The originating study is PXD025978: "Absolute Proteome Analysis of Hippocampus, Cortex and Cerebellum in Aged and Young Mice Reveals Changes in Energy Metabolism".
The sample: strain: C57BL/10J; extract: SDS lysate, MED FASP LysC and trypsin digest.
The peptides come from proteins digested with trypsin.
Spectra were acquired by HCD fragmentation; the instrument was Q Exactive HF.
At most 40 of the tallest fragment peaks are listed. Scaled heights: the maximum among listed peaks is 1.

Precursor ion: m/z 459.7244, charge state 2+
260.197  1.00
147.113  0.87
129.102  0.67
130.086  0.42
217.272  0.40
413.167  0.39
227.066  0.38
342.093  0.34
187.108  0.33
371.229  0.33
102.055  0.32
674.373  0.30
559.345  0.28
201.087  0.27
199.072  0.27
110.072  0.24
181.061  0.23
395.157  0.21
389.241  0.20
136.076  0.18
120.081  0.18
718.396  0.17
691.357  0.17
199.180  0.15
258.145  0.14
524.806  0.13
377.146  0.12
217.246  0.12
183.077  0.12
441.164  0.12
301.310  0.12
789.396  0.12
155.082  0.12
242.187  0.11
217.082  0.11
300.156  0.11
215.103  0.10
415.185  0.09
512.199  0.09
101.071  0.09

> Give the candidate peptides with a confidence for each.
EDDVAELK
Probability correct: 99%

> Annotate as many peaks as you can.
y2: 260.20
y1: 147.11
y1-H2O: 129.10
y1-NH3: 130.09
b2-H2O: 227.07
b3-H2O: 342.09
int DV-CO: 187.11
y3-H2O: 371.23
a1: 102.06
y6: 674.37
y5: 559.35
int AE: 201.09
y3: 389.24
int AE-H2O: 183.08
b4-H2O: 441.16
y7: 789.40
y2-H2O: 242.19
a2: 217.08
int VAE: 300.16
int DV: 215.10
int DVAE: 415.19
b5-H2O: 512.20